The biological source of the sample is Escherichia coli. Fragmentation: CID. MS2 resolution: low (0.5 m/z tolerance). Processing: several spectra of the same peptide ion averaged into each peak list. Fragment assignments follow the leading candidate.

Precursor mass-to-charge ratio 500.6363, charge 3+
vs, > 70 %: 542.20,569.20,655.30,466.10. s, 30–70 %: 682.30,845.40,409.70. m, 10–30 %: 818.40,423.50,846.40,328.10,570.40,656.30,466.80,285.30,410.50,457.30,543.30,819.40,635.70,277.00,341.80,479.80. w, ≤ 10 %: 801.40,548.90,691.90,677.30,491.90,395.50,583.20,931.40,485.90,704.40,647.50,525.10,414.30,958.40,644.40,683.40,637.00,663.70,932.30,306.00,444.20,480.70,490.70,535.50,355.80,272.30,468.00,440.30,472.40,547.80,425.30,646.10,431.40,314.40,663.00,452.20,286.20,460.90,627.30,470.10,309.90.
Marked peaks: [(472.40, "y4"), (569.20, "y5"), (682.30, "y6"), (341.80, "y6^2+"), (845.40, "y7"), (423.50, "y7^2+"), (479.80, "y8^2+"), (542.20, "b5"), (655.30, "b6"), (328.10, "b6^2+"), (818.40, "b7"), (409.70, "b7^2+"), (931.40, "b8"), (466.10, "b8^2+"), (677.30, "b12^2+"), (457.30, "b8-H2O^2+"), (285.30, "y5^2+ or b3"), (543.30, "b5 iso1"), (656.30, "b6 iso1"), (683.40, "y6 iso1"), (819.40, "b7 iso1"), (846.40, "y7 iso1"), (932.30, "b8 iso1")]
Likeliest peptide: RGAEQIYIPVLIK
Match confidence: 99%
PTMs: none
Theoretical neutral mass: 1498.8871 Da
Matched intensity: 72%
From protein: Tryptophanase (tnaA, P0A853)
Residues: 103-115